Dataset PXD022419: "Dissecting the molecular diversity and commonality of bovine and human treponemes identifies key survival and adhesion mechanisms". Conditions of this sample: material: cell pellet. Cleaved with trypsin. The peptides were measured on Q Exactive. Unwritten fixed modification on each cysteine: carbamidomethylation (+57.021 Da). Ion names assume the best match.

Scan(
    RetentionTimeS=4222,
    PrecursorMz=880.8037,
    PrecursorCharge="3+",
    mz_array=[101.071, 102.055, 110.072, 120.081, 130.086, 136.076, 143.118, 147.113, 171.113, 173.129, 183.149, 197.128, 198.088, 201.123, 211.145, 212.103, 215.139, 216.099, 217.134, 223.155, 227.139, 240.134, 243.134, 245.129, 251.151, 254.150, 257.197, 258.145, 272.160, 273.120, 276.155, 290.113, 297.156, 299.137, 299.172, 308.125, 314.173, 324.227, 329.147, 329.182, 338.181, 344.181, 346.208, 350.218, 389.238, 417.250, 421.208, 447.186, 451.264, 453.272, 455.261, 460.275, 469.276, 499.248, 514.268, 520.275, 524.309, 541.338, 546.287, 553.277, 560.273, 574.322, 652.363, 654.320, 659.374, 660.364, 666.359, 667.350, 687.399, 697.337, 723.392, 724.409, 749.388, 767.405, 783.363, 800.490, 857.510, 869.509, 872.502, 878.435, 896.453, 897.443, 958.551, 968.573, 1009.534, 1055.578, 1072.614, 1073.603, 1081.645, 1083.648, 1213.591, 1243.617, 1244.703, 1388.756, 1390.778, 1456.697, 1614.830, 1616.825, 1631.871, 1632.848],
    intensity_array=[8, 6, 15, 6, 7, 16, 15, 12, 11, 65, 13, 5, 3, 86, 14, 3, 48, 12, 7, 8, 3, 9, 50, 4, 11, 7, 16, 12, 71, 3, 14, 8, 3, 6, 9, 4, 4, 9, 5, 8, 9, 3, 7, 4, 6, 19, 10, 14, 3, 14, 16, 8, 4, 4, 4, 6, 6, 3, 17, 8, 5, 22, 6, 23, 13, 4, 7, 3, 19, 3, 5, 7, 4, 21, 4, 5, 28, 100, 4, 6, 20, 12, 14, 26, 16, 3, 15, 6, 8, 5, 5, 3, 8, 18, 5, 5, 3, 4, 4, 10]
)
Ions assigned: 101.07 (Q immonium), 102.06 (E immonium), 110.07 (H immonium), 120.08 (F immonium), 130.09 (y1-NH3), 147.11 (y1), 215.14 (a2), 243.13 (b2), 258.15 (y2-H2O), 273.12 (int. NTG), 276.16 (y2), 299.17 (int. LNA), 314.17 (int. AIE), 329.18 (int. QTV), 338.18 (int. TVH), 344.18 (b3), 350.22 (int. VHI), 389.24 (y3), 447.19 (int. PFSD), 451.26 (int. TVHI), 460.28 (y4), 560.27 (int. PFSDI), 574.32 (y5), 687.40 (y6), 800.49 (y7), 857.51 (y8), 878.44 (b8-H2O), 896.45 (b8), 958.55 (y9), 1009.53 (b9), 1055.58 (y10-NH3), 1072.61 (y10), 1614.83 (y15-NH3), 1631.87 (y15)
Assignment: IETSQTVHIPFSDINTGLLNAIEK
Estimated probability: 99%
Competing matches: none
Formula: C117H190N30O39 | Theoretical neutral mass: 2639.3806 Da | Backbone bonds with an ion: 14 of 23 | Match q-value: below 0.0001 | Measured neutral mass: 2639.389 Da | Order taken from the database: I1-E2, S4-H8, P10-I14
Another precursor seems to contribute: TVAVGSYLVPILEAQAK/2 at m/z 880.00, with 201.12 (b2), 272.16 (b3), 346.21 (y3), 546.29 (y5), 659.37 (y6), 869.51 (y8), 968.57 (y9)